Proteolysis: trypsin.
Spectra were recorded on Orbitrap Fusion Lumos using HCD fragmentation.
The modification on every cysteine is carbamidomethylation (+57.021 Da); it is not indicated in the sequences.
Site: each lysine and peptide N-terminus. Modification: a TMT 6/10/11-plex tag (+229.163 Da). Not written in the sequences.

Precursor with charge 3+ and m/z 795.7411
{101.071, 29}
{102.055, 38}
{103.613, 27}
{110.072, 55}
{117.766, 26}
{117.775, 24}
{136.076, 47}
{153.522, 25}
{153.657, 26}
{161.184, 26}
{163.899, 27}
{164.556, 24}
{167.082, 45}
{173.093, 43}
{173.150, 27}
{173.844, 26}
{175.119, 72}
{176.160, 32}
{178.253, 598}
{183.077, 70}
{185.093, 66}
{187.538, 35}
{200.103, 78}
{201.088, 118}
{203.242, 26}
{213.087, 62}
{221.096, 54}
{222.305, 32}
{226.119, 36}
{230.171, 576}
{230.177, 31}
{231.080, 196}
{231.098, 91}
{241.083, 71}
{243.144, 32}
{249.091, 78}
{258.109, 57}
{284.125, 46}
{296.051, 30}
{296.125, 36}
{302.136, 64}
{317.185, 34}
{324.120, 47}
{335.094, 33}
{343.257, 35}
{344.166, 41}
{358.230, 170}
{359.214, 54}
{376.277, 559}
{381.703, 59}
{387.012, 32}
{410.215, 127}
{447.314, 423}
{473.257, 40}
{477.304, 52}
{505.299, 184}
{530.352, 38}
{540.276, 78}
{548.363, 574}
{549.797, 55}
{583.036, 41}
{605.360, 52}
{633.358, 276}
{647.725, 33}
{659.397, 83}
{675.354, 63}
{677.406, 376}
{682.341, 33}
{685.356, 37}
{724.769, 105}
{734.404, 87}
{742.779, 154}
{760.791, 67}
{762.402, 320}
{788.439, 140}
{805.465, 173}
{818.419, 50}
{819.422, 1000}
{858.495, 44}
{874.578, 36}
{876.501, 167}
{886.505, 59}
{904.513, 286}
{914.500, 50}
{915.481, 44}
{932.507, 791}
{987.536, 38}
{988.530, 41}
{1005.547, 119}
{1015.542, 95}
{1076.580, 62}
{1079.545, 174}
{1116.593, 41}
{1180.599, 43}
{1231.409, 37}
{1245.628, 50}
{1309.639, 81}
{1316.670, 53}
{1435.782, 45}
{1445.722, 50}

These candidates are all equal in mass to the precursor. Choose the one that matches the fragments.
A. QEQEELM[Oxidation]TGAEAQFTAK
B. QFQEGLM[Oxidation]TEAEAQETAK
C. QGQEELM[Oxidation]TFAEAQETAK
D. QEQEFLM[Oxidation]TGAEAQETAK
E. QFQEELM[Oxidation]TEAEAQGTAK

B; QFQEGLM[Oxidation]TEAEAQETAK.

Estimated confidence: very high
Fragment assignments: immonium Q = 101.071 | immonium E = 102.055 | int(TA) = 173.093 | int(EA-H2O) = 183.077 | int(AQ) = 200.103 | int(EA) = 201.088 | int(TE-H2O) = 213.087 | int(M[Oxidation]T-CO) = 221.096 | whole tag = 230.171 | int(M[Oxidation]T-H2O) = 231.080 | int(TE) = 231.098 | int(M[Oxidation]T) = 249.091 | int(QE) = 258.109 | int(TEA-H2O) = 284.125 | int(TEA) = 302.136 | b1+ = 358.230 | y1+ = 376.277 | y2+ = 447.314 | a2+ = 477.304 | b2+ = 505.299 | y3-H2O+ = 530.352 | y3+ = 548.363 | a3+ = 605.360 | b3+ = 633.358 | y4-H2O+ = 659.397 | y4+ = 677.406 | a4+ = 734.404 | b4+ = 762.402 | y5-NH3+ = 788.439 | y5+ = 805.465 | b5+ = 819.422 | y6-H2O+ = 858.495 | y6+ = 876.501 | a6+ = 904.513 | b6-H2O+ = 914.500 | b6-NH3+ = 915.481 | b6+ = 932.507 | y7-H2O+ = 987.536 | y7+ = 1005.547 | b7-CH4SO+ = 1015.542 | y8+ = 1076.580 | b7+ = 1079.545 | b8-CH4SO+ = 1116.593 | b8+ = 1180.599 | b9-CH4SO+ = 1245.628 | b9+ = 1309.639 | b10-CH4SO+ = 1316.670 | b11-CH4SO+ = 1445.722